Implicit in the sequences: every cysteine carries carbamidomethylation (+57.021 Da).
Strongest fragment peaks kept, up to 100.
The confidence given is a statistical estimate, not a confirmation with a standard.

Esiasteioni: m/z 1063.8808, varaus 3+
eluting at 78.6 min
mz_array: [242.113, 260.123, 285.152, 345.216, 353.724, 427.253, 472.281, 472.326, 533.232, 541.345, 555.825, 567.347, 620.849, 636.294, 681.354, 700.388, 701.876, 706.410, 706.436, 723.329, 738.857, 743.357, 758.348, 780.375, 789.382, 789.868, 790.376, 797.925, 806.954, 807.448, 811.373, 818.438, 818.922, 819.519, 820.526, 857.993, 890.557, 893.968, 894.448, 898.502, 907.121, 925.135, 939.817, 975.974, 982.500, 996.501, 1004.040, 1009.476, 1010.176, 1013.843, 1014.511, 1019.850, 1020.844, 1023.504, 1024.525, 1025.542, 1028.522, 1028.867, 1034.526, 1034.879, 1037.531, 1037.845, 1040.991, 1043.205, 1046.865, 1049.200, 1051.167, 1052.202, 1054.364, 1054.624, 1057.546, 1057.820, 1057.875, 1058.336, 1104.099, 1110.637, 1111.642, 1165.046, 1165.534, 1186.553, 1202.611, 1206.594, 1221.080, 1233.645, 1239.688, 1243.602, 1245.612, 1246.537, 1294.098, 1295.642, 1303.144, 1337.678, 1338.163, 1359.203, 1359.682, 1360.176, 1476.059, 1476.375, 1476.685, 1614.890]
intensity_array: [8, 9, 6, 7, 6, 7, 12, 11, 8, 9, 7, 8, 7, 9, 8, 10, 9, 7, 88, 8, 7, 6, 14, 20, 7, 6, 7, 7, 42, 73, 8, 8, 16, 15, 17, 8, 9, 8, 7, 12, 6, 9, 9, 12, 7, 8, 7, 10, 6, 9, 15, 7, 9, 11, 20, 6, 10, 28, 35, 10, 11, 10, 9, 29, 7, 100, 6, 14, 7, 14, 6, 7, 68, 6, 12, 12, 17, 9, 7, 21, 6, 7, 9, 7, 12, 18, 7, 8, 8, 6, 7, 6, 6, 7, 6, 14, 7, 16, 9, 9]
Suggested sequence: TTGIVLDSGDGVTHTVPIYEGYALPHAILR with an aluminium ion in place of three protons (+23.958 Da); the site is not settled [uncertain, 40%]; or something else [uncertain, 60%]
Fragment annotation:
472.326,y(4)
706.436,y(6) +PH
353.724,y(6)(2+)
819.519,y(7) +L
890.557,y(8) +A
1110.637,y(10) +GY
555.825,y(10)(2+)
1239.688,y(11) +E
701.876,y(12)(2+) +Y
806.954,y(14)(2+) +PI
1104.099,y(20)(2+)
1245.612,y(23)(2+) +SGD(+23.96)
1303.144,y(24)(2+) +D
1359.682,y(25)(2+) +L
260.123,b(3) +TTG
472.281,b(5) +IV
700.388,b(7) +LD
789.382,b(16)(2+)
894.448,b(18)(2+) +PI
975.974,b(19)(2+) +Y
797.925,y(14)-18(2+)
898.502,y(16)-17(2+)
242.113,b(3)-18
567.347,b(6)-18
780.375,b(16)-18(2+)
1057.875,prec-18(3+)
807.448,y(14)(2+)+i
1360.176,y(25)(2+)+i

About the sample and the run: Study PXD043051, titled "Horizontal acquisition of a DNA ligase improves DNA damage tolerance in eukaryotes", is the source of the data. The sample under study is from Adineta vaga. Experimental condition: material: whole animal soluble protein extract. The digesting enzyme was trypsin. Analysis was carried out on timsTOF Pro.